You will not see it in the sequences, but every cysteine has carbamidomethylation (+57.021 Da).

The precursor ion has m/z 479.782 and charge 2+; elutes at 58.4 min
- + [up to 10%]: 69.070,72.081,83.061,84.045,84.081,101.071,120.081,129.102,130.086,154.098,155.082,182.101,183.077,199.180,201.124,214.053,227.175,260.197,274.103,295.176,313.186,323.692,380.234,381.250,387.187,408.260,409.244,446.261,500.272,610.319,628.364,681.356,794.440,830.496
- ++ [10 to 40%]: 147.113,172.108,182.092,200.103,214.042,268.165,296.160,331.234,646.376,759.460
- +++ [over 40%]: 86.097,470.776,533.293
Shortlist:
#1 QAILSDALK (prob. 99%)
Modifications: none
Elemental formula: C42H75N11O14
Calculated monoisotopic mass: 957.5495 Da
Intensity explained: 89%
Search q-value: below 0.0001
Protein match: Pyruvate carboxylase (CNAG_05907, J9VP17)
Precursor neutral mass: 957.549 Da
Ion assignments:
84.05  immonium Q-17
84.08  immonium K-17
86.10  immonium L/I
101.07  a(1)
129.10  y(1)-18
130.09  y(1)-17
147.11  y(1)
172.11  a(2)
182.09  b(2)-18
183.08  b(2)-17
199.18  internal IL-28
200.10  b(2)
201.12  internal LS
227.18  internal IL
260.20  y(2)
274.10  internal SDA
295.18  b(3)-18
296.16  b(3)-17
313.19  b(3)
323.69  y(6)(2+)
331.23  y(3)
380.23  y(7)(2+)
387.19  internal LSDA
408.26  b(4)-18
409.24  b(4)-17
446.26  y(4)
470.78  prec-18(2+)
533.29  y(5)
610.32  b(6)-18
628.36  y(6)-18
646.38  y(6)
681.36  b(7)-18
759.46  y(7)
794.44  b(8)-18
830.50  y(8)

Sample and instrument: Biological source: Cryptococcus neoformans VNI. Sample details: strain: clinical isolate 2807 (VNI); material: cytoplasmic protein extract of yeast cells; medium: minimal medium. The enzyme used for digestion was trypsin. The mass spectrometer used for acquisition was Q Exactive HF.